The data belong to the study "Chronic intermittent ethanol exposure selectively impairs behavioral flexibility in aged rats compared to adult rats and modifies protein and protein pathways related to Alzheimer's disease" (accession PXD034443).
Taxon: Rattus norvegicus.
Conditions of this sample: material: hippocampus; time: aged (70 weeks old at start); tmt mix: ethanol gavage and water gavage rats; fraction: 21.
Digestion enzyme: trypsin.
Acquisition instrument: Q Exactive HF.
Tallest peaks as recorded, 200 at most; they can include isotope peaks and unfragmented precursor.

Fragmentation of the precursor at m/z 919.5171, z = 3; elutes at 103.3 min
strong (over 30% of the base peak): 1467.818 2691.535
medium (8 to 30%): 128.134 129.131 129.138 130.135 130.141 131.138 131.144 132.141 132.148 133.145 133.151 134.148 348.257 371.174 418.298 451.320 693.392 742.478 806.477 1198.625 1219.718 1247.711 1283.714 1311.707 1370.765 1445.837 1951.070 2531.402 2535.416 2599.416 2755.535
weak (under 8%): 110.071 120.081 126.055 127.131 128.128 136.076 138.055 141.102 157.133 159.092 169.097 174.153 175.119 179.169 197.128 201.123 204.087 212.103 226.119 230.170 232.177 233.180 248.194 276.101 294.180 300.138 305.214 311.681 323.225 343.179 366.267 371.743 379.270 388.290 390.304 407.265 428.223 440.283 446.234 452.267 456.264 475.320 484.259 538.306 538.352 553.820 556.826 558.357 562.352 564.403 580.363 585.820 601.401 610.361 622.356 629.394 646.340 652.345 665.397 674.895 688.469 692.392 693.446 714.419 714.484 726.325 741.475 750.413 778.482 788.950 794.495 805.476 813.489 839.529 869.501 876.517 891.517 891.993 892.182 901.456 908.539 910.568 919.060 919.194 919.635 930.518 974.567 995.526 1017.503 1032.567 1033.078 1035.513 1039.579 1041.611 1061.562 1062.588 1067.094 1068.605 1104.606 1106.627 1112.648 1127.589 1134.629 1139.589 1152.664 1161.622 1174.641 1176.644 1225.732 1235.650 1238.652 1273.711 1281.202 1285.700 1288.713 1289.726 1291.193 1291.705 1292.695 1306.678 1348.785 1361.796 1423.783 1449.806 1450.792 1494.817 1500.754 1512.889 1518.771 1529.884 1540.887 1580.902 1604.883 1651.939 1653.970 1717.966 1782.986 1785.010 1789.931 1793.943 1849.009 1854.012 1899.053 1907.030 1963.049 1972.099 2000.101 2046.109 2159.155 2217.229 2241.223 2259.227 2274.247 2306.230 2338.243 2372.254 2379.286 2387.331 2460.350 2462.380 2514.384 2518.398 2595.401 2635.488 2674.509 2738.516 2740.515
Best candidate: no peptide assigned